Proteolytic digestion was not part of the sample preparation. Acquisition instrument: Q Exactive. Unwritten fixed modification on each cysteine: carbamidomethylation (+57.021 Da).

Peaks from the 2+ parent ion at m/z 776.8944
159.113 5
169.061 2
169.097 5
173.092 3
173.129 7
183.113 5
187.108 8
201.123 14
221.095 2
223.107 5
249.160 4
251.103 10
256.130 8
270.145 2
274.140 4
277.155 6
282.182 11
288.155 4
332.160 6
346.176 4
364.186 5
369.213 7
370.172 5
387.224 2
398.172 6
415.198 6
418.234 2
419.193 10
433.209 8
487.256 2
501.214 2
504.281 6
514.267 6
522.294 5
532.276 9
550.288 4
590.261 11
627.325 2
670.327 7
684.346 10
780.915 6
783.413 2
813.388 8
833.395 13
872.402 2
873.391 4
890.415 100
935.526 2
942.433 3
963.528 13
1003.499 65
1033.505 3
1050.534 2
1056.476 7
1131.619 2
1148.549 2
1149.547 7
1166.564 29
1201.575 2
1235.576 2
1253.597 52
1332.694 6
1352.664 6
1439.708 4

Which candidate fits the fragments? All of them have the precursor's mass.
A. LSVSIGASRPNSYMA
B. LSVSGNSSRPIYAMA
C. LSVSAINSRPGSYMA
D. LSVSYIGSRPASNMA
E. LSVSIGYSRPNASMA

Candidate D: LSVSYIGSRPASNMA. Ion types: b and y; matched: 8 for A, 8 for B, 8 for C, 15 for D and 11 for E.

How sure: secure
Ions assigned: y9 = 890.42 | y10 = 1003.50 | y12 = 1253.60 | y11 = 1166.56 | b2 = 201.12 | y8 = 833.40 | b9 = 963.53 | b3-H2O = 282.18 | y6 = 590.26 | int SY = 251.10 | b5-H2O = 532.28 | int SV = 187.11 | int PAS = 256.13 | b4-H2O = 369.21 | y11-NH3 = 1149.55 | a2 = 173.13 | y13 = 1352.66 | b13 = 1332.69 | int YI = 277.16 | int SV-CO = 159.11 | int SYI = 364.19 | int PA = 169.10 | int SY-CO = 223.11 | a5 = 522.29 | int PASN = 370.17 | b2-H2O = 183.11 | y9-NH3 = 873.39 | b5 = 550.29 | int YI-CO = 249.16 | int SVS = 274.14 | int SYI-H2O = 346.18 | y14 = 1439.71 | y2 = 221.10 | b11 = 1131.62 | y11-H2O = 1148.55 | a9 = 935.53 | int PASNM = 501.21 | y12-H2O = 1235.58 | b4 = 387.22 | y9-H2O = 872.40